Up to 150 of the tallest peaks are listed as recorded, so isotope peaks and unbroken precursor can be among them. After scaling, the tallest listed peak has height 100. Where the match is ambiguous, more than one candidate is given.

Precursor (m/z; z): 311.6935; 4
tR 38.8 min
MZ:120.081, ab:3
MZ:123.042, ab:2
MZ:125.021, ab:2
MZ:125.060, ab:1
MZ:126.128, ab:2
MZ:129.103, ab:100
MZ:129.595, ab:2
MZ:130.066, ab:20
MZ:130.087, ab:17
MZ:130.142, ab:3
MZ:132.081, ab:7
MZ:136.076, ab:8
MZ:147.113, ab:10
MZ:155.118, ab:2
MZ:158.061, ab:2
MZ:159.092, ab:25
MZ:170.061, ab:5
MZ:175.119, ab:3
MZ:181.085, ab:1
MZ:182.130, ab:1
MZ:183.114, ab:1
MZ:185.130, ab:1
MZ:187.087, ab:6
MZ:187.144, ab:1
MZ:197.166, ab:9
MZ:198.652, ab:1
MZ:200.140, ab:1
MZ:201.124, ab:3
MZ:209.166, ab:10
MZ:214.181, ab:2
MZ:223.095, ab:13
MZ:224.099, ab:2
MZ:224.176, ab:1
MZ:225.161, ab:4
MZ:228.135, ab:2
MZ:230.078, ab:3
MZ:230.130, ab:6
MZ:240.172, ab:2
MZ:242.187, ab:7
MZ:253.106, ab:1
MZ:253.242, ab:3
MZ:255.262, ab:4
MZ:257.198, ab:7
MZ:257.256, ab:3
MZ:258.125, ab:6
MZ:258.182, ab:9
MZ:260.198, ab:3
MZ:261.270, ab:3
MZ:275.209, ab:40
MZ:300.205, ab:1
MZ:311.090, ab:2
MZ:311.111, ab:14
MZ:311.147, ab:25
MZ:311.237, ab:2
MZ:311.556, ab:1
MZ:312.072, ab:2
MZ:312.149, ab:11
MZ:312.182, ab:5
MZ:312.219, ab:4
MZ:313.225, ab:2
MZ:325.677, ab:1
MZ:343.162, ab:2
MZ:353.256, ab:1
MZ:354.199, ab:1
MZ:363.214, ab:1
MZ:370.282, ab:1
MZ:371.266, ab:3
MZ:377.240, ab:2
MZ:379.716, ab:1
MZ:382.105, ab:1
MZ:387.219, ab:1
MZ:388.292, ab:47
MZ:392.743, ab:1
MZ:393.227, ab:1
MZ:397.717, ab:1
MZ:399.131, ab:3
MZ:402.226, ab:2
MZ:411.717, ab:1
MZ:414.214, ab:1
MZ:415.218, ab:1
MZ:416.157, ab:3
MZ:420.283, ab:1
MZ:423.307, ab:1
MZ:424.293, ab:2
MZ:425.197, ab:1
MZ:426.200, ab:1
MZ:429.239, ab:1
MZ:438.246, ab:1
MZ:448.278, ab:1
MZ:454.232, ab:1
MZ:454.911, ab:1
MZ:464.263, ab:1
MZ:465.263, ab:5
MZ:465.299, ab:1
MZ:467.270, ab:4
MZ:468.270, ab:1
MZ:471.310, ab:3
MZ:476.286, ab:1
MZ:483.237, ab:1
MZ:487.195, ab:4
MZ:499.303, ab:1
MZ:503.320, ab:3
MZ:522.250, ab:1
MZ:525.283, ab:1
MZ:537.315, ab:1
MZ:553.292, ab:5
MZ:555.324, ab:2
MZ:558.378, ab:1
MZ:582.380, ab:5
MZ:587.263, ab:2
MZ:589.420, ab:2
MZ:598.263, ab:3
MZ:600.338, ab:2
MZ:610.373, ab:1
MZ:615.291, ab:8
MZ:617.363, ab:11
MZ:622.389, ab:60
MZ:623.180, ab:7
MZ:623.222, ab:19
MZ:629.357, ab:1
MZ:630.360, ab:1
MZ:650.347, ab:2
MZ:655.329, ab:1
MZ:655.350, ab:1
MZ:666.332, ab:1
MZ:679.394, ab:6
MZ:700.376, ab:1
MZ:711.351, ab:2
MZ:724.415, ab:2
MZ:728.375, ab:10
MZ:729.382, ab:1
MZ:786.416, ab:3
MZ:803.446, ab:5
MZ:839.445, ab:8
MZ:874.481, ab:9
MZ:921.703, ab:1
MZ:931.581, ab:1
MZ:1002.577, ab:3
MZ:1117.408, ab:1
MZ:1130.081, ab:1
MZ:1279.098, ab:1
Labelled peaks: 129.10 y1-H2O; 388.29 y3; 275.21 y2; 159.09 Imm-W; 130.09 y1-NH3; 617.36 y5; 147.11 y1; 874.48 y7; 258.18 y2-NH3; 839.45 b7-NH3; 242.19 b2; 257.20 y2-H2O; 803.45 y6; 225.16 b2-NH3; 487.20 AWND internal; 786.42 y6-NH3; 503.32 y4; 1002.58 y8; 416.16 WND internal; 371.27 y3-NH3; 600.34 y5-NH3; 724.42 b6-NH3; 313.23 LKA internal; 343.16 NDI internal; 402.23 y6^2; 424.29 b4-NH3; 129.60 y2-NH3^2; 224.18 b2-H2O; 353.26 b3-NH3; 423.31 b4-H2O; 499.30 LKAW internal; 610.37 b5-NH3; 370.28 b3
Matches:
1. KLKAWNDIKK (prob. 99%)
Modified residues: none
Chemical formula: C58H98N16O14
Calculated monoisotopic mass: 1242.7448 Da
Mass error: +0.0 ppm
Explained intensity: 46%
Bonds covered: 8 of 9
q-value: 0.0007
Protein's organism: Homo sapiens
Precursor neutral mass: 1242.745 Da
Residues the ladder does not order: K1-L2

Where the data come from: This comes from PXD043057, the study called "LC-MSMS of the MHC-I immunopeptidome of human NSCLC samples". The sample was taken from Homo sapiens. Recorded for this sample: material: lung tumor tissue; clinical group: non-small cell lung carcinoma; extract: MHC class I immunoprecipitation (W6/32), eluted peptides. The peptides were measured without protease digestion. The instrument used was orbitrap.